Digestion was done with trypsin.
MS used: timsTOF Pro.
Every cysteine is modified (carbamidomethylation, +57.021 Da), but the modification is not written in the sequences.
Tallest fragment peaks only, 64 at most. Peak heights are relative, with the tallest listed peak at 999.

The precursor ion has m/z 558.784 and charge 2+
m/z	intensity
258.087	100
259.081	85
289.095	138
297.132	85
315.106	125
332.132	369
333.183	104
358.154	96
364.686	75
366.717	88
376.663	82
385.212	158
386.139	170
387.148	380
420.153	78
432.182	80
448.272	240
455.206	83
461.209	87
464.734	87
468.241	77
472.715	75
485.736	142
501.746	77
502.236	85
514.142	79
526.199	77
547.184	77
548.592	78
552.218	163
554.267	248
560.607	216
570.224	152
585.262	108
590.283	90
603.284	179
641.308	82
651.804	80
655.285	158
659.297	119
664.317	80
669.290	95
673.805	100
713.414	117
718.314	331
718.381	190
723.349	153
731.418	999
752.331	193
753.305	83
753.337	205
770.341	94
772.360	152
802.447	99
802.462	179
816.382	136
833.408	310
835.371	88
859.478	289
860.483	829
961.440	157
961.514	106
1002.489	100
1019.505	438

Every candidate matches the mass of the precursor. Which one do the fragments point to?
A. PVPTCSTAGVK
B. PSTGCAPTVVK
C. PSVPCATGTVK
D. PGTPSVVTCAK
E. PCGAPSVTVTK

Best fit: E
Compare the matched b and y ions: 1 for A, 1 for B, 3 for C, 1 for D and 9 for E.

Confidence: confident
Peak assignments: 448.272 is y4, 731.418 is y7, 802.462 is y8, 859.478 is y9, 1019.505 is y10, 258.087 is b2, 315.106 is b3, 386.139 is b4, 570.224 is b6, 669.290 is b7, 770.341 is b8, 713.414 is y7-H2O, 1002.489 is y10-NH3, 501.746 is y10-NH3++, 552.218 is b6-H2O, 752.331 is b8-H2O, 289.095 is int. CGA